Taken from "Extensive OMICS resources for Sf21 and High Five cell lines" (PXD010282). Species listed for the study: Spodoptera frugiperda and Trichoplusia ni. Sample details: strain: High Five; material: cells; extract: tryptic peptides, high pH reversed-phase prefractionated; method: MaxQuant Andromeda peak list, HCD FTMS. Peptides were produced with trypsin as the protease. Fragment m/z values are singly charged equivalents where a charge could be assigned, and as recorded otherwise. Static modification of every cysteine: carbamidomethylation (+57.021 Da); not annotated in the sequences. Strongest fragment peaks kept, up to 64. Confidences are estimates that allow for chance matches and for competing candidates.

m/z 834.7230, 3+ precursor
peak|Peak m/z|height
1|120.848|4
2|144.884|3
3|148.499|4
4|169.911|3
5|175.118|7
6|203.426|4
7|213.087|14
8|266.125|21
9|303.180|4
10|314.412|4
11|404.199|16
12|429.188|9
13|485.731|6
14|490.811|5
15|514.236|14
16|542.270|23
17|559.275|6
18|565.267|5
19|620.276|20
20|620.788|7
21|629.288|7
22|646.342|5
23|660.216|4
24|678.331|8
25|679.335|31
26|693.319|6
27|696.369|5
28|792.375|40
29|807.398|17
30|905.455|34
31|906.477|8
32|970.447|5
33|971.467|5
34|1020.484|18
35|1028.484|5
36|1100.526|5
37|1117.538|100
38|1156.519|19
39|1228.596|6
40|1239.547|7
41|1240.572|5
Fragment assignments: 175.118 = y1, 213.087 = int. PD, 266.125 = b3, 303.180 = y2, 404.199 = b7²⁺, 429.188 = b4, 485.731 = b8²⁺, 514.236 = b9²⁺, 542.270 = b5, 559.275 = y9²⁺, 620.276 = b11-H2O²⁺, 629.288 = b11²⁺, 678.331 = y5, 679.335 = b6, 693.319 = b12²⁺, 792.375 = y6, 807.398 = b7, 905.455 = y7, 970.447 = b8, 1020.484 = y8, 1028.484 = y17-H2O²⁺, 1100.526 = y9-NH3, 1117.538 = y9, 1156.519 = b10, 1239.547 = b11-H2O
Match: GAHYLHQYGETQPDLNFNNQR (firm)
Calculated mass: 2501.1472 Da; Precursor error: -0.0 ppm; Backbone bonds with an ion: 16 of 20; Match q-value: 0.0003; Protein match: alpha-glucosidase (LOC113492491, A0A7E5VBV1); Protein positions: 288-308; Protein's organism: Trichoplusia ni; Precursor neutral mass: 2501.147 Da; Order not fixed by the main ion series: G1-H3, F17-N19